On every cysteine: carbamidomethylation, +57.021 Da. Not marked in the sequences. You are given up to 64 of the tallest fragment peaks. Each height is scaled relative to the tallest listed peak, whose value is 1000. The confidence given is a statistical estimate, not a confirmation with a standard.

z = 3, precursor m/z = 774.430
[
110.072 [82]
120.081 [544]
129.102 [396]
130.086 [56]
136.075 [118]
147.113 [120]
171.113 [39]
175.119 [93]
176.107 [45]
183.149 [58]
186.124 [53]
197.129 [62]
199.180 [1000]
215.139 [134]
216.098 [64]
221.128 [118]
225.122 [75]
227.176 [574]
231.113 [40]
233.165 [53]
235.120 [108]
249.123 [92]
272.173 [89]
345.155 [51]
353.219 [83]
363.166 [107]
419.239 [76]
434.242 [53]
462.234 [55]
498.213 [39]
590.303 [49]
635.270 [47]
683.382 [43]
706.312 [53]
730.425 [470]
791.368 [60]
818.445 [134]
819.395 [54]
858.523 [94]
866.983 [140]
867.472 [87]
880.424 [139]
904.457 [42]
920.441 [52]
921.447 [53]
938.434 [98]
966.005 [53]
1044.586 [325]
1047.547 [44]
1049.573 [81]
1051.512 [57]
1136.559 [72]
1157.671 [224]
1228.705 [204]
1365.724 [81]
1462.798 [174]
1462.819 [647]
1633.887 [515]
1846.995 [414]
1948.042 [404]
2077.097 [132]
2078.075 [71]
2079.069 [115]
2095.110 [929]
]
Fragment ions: 175.119 is y_1 +R | 272.173 is y_2 +P | 419.239 is y_3 +F | 730.425 is y_6 +PLT | 858.523 is y_7 +K | 1044.586 is y_9 +GQ(+0.98) | 1157.671 is y_10 +L | 1228.705 is y_11 +A | 683.382 is y_12^2+ +H | 1462.819 is y_13 +P | 1633.887 is y_15 +GN | 866.983 is y_16^2+ +V | 1846.995 is y_17 +N | 1948.042 is y_18 +T | 2095.110 is y_19 +F | 227.176 is b_2 +II | 966.005 is y_18-NH3^2+ | 2077.097 is y_19-H2O | 2078.075 is y_19-NH3 | 199.180 is a_2 | 171.113 is internal LG | 197.129 is internal LT-H2O | 215.139 is internal LT | 216.098 is internal TN | 221.128 is internal FT-CO | 231.113 is internal FT-H2O | 235.120 is internal PH | 249.123 is internal FT | 345.155 is internal FTN-H2O | 363.166 is internal FTN | 462.234 is internal FTNV | 110.072 is Imm-H | 120.081 is Imm-F | 2079.069 is y_19-NH3 M+1
First choice: IIFTNVGNPHALGQ(+0.98)KPLTFPR (near certain, 98%)
Chemical formula: C108H169N29O28
Explained intensity: 76%
Source protein: Alanine aminotransferase 2 (BRADI_1g59220v3, A0A2K2DSF5)
Position in protein: 40-60
Protein's organism: Brachypodium distachyon
Neutral mass: 2320.268 Da

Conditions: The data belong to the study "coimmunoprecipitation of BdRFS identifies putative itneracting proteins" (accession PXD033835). The origin of the sample is Brachypodium distachyon. Experimental condition: material: leaf; health: healthy; extract: co-immunoprecipitation eluate, in-gel trypsin digest. Proteins were cut into peptides with trypsin. Acquisition was done on Q Exactive HF. Fragment m/z values are singly charged equivalents where a charge could be assigned, and as recorded otherwise.